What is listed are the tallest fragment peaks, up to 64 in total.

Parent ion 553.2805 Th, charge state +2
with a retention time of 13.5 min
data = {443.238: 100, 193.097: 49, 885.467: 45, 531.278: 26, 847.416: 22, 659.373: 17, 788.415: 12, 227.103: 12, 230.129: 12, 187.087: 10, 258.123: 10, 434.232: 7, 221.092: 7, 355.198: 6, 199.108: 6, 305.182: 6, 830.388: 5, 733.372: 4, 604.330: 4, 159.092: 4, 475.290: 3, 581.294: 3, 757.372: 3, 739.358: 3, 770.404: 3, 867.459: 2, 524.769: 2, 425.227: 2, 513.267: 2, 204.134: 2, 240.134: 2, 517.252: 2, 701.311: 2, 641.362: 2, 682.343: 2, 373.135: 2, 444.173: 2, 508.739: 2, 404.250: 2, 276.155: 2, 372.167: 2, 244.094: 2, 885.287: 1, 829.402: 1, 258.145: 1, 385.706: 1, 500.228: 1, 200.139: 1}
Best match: GYPEKPETGK
Estimated probability: 99%
Modified residues: none
Formula: C49H76N12O17
Calculated mass: 1104.5451 Da
Intensity explained: 74%
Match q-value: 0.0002
Peak identities: 443.238 [y8++], 193.097 [a2], 885.467 [y8], 531.278 [y5], 659.373 [y6], 788.415 [y7], 227.103 [PE internal], 221.092 [b2], 355.198 [PEK internal], 199.108 [PE-CO internal], 305.182 [y3], 581.294 [PEKPE internal], 770.404 [y7-H2O], 867.459 [y8-H2O], 524.769 [y9++], 513.267 [y5-H2O], 204.134 [y2], 240.134 [EK-H2O internal], 641.362 [y6-H2O], 682.343 [PEKPET internal], 258.145 [EK internal], 385.706 [y7-H2O++]

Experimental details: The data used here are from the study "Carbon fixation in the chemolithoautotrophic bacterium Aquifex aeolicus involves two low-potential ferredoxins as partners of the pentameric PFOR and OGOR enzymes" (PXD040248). This sample is of Aquifex aeolicus origin. The sample: strain: VF5; material: cells; medium: SME mineral medium with H2/CO2 and thiosulfate; time: late exponential phase; extract: soluble fraction. The proteins underwent trypsin digestion. MS instrument: Q Exactive | fragmentation: HCD.